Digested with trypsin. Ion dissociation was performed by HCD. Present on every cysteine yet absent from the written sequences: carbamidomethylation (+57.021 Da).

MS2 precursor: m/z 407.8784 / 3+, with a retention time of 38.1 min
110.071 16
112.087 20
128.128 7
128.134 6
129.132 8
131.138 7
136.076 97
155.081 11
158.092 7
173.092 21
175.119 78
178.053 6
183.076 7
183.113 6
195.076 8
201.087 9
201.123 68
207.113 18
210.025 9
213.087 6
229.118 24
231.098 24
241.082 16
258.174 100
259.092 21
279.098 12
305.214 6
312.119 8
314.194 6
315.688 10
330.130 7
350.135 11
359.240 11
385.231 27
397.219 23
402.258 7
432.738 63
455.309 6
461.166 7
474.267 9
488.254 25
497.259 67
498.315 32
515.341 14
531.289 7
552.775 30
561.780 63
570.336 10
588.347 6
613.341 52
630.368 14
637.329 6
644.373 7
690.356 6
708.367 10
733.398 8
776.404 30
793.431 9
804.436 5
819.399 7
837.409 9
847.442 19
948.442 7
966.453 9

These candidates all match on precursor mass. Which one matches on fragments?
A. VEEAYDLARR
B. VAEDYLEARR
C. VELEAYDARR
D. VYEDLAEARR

A. b and y ions that find a matching peak: 12 for A, 4 for B, 5 for C and 3 for D.

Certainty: 99%
Ions assigned: [(112.087, "imm(R-17)"), (136.076, "imm(Y)"), (158.092, "y1-17"), (173.092, "EA-28 internal"), (175.119, "y1"), (183.076, "EA-18 internal"), (201.087, "EA internal"), (201.123, "a2"), (229.118, "b2"), (231.098, "EE-28 internal"), (241.082, "EE-18 internal"), (258.174, "y4^2+"), (259.092, "EE internal"), (279.098, "YD internal"), (312.119, "EEA-18 internal"), (314.194, "y2-17"), (315.688, "y5^2+"), (330.130, "EEA internal"), (350.135, "AYD internal"), (385.231, "y3-17"), (397.219, "y6^2+"), (402.258, "y3"), (432.738, "y7^2+"), (488.254, "y8-18^2+"), (497.259, "y8^2+"), (498.315, "y4-17"), (515.341, "y4"), (552.775, "y9-18^2+"), (561.780, "y9^2+"), (613.341, "y5-17"), (630.368, "y5"), (776.404, "y6-17"), (793.431, "y6"), (847.442, "y7-17")]